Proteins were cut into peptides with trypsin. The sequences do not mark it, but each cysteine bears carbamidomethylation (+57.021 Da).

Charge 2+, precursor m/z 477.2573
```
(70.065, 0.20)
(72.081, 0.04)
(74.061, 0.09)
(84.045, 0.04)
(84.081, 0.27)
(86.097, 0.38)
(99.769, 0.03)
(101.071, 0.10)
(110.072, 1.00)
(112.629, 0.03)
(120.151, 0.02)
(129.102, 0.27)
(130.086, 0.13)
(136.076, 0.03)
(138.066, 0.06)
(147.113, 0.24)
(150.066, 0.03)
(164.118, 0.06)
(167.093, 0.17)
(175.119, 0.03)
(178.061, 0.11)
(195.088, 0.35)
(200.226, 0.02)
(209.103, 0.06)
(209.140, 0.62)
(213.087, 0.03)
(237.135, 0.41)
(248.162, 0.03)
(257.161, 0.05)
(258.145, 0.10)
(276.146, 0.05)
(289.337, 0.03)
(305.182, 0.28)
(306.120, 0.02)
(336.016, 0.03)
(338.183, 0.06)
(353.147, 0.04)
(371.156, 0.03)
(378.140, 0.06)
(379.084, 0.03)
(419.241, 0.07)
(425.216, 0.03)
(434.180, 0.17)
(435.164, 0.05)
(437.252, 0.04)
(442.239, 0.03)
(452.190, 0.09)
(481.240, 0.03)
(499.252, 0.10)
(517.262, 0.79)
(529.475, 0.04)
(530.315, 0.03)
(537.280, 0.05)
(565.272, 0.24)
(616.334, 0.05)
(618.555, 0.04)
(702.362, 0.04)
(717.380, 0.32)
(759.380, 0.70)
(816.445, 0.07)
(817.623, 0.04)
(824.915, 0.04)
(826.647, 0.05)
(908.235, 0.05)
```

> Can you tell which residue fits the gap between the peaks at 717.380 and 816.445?
They sit 99.065 apart, and that matches valine (V) (residue mass 99.068).

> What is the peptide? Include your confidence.
1. HVTVPDGTK: 0.99

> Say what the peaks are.
70.065 = imm P; 72.081 = imm V; 74.061 = imm T; 84.081 = imm K-17; 110.072 = imm H; 129.102 = y1-18; 130.086 = y1-17; 147.113 = y1; 209.140 = a2; 213.087 = PD internal; 237.135 = b2; 248.162 = y2; 305.182 = y3; 338.183 = b3; 371.156 = PDGT internal; 419.241 = b4-18; 437.252 = b4; 499.252 = y5-18; 517.262 = y5; 616.334 = y6; 717.380 = y7; 816.445 = y8

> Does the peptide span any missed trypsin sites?
None were missed.

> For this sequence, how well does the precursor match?
With a calculated m/z of 477.2562, the error comes to +2.4 ppm.